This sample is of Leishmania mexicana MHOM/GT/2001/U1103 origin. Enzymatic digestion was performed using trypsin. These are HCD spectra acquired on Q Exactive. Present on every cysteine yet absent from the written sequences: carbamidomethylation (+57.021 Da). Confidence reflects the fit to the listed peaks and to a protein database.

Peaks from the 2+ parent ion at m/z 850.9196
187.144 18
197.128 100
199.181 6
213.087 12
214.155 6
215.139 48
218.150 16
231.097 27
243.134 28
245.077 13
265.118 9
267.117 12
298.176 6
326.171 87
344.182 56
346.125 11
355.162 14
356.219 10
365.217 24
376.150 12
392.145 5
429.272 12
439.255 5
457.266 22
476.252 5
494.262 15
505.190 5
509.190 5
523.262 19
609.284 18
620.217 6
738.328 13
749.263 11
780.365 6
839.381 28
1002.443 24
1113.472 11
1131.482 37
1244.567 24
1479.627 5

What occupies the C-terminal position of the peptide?
Lysine (K)

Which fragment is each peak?
218.150 = y2 +AK, 365.217 = y3 +F, 494.262 = y4 +E, 609.284 = y5 +D, 738.328 = y6 +E, 839.381 = y7 +T, 1002.443 = y8 +Y, 1131.482 = y9 +E, 1244.567 = y10 +I, 215.139 = b2 +LT, 344.182 = b3 +E, 457.266 = b4 +I, 476.252 = y4-H2O, 1113.472 = y9-H2O, 197.128 = b2-H2O, 326.171 = b3-H2O, 439.255 = b4-H2O, 187.144 = a2, 429.272 = a4, 213.087 = internal TE-H2O, 231.097 = internal TE, 243.134 = internal EI, 245.077 = internal ED, 265.118 = internal YT, 346.125 = internal TED, 356.219 = internal EII, 392.145 = internal DEF, 509.190 = internal YTED

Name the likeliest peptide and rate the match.
- LTEIIEYTEDEFAK	0.99

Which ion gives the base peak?
The identity of the m/z 197.128 peak is b2-H2O: the first 2 residues (LT), charge 1+ after loss of water.

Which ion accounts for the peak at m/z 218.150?
Peak at m/z 218.150, assigned y2: the last 2 residues (AK), charge 1+.

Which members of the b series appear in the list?
b2, b3 and b4.